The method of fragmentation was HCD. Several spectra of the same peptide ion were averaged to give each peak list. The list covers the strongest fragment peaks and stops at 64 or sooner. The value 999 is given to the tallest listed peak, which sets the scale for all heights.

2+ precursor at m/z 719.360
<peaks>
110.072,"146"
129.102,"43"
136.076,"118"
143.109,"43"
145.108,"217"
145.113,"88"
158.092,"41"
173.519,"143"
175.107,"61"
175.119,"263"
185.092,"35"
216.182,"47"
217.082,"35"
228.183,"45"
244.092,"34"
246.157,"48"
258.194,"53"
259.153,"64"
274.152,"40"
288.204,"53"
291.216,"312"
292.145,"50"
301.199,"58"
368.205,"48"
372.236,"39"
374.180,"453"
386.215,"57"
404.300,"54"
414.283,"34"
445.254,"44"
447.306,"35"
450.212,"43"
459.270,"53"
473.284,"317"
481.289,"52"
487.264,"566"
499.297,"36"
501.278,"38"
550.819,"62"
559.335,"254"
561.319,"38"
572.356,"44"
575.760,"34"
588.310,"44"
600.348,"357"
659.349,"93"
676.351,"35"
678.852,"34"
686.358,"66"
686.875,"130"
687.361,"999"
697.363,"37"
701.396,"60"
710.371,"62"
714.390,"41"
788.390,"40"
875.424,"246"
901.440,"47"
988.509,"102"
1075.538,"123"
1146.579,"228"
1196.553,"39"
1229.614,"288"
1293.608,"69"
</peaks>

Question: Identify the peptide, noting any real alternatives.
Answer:
  [+144.1021]-M[+15.9949]ASISEADNAIR (confidence 99%)

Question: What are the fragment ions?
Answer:
145.108,whole tag
158.092,y1-NH3
175.119,y1
288.204,y2
292.145,b1
386.215,b3-CH4SO
450.212,b3
473.284,y4
499.297,b4-CH4SO
588.310,y5
659.349,y6
687.361,precursor-CH4SO²⁺
788.390,y7
875.424,y8
901.440,b8-CH4SO
988.509,y9
1075.538,y10
1146.579,y11

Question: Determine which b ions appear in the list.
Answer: b1 and b3.

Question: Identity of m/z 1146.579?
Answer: Ion y11 is the peak at m/z 1146.579: the last 11 residues (ASISEADNAIR), charge 1+.

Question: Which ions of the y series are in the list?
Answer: y1, y2, y4, y5, y6, y7, y8, y9, y10 and y11.